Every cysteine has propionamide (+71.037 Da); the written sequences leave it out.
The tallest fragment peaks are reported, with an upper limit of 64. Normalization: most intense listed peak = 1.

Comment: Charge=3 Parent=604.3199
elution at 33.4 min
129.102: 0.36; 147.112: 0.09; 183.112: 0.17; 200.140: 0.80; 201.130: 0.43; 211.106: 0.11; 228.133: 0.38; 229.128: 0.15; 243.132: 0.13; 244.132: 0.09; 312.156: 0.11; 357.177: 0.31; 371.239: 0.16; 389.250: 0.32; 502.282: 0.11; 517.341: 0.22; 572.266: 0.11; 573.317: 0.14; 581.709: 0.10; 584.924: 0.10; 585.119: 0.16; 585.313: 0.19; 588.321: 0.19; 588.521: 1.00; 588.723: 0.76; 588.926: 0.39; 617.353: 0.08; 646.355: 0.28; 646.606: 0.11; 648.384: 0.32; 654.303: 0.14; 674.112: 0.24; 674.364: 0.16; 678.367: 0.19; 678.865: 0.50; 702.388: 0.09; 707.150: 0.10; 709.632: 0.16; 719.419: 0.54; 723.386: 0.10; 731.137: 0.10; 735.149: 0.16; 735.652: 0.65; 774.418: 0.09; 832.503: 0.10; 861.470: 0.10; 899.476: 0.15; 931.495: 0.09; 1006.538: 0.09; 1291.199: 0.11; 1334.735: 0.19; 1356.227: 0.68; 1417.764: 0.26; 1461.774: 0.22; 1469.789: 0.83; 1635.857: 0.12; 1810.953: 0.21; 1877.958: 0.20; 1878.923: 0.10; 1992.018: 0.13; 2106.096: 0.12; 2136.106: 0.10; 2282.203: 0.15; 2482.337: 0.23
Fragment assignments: [(129.102, "y1-H2O"), (1810.953, "precursor"), (1334.735, "y12"), (585.313, "y16+++"), (723.386, "y13-NH3++"), (147.112, "y1"), (617.353, "y11++")]
Top hit: GGSFQTVSALFRENLGK
ID confidence: weak, 60%
Observed mass: 1809.938 Da

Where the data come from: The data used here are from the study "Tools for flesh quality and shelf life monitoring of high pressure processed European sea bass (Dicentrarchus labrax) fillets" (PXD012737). Source organism: Dicentrarchus labrax. Recorded for this sample: run type: pooled QC. Protein cleavage by trypsin. The peptides were measured on TripleTOF 5600.